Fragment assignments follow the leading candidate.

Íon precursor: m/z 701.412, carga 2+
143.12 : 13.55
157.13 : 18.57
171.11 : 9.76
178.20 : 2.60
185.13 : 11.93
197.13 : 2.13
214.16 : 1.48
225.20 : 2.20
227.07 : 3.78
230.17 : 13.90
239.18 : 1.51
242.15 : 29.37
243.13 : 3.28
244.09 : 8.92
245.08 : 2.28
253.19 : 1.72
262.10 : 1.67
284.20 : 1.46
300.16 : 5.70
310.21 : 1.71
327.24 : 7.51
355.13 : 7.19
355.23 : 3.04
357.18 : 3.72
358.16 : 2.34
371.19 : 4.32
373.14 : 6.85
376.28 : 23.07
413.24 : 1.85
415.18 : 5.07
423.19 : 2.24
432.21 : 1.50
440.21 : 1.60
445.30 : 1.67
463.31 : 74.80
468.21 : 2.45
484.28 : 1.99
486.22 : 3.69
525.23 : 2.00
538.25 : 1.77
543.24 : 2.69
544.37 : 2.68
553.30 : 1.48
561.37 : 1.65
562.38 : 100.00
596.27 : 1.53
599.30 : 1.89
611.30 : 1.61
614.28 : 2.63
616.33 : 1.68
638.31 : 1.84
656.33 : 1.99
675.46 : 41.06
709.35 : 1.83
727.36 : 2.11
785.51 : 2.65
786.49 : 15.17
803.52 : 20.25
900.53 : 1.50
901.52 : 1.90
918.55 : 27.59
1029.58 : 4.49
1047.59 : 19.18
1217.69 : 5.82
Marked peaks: 143.12 is int(IG-CO), 157.13 is a2, 171.11 is int(IG), 185.13 is b2, 214.16 is a3, 227.07 is int(ED-H2O), 230.17 is intact tag, 242.15 is b3, 243.13 is int(LE), 244.09 is int(DQ), 245.08 is int(ED), 284.20 is int(IGL), 300.16 is int(GLE), 327.24 is a4, 355.13 is int(EDQ-H2O), 355.23 is b4, 357.18 is int(DQI), 358.16 is int(LED), 373.14 is int(EDQ), 376.28 is y1, 413.24 is int(IGLE), 415.18 is int(GLED), 445.30 is y2-H2O, 463.31 is y2, 484.28 is b5, 486.22 is int(LEDQ), 544.37 is y3-H2O, 562.38 is y3, 599.30 is b6, 675.46 is y4, 709.35 is b7-H2O, 727.36 is b7, 785.51 is y5-H2O, 786.49 is y5-NH3, 803.52 is y5, 900.53 is y6-H2O, 901.52 is y6-NH3, 918.55 is y6, 1029.58 is y7-H2O, 1047.59 is y7, 1217.69 is y9
Top candidate: AIGLEDQIVSK(tmt)
Match probability: 0.99
Other candidates: none found
Modifications: a TMT 6/10/11-plex tag on K11; Elemental formula: C59[13C]4H109N14[15N]O20; Monoisotopic mass: 1400.8078 Da; Matched intensity: 92%; Backbone bonds with an ion: 9 of 10; From protein: Kynurenine 3-monooxygenase (Kmo, Q91WN4); Protein positions: 68-78; Taxon: Mus musculus

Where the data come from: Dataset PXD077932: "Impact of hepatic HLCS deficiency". The sample was obtained from Mus musculus. The sample: run type: fraction series; material: liver; genotype: Hlcs floxed; time: 24 h fasted; tmt mix: eGFP-injected control and iCre-injected Hlcs liver knockout; fraction: 18. Protease: trypsin. Fragment spectra were generated by HCD and measured on Orbitrap Fusion Lumos.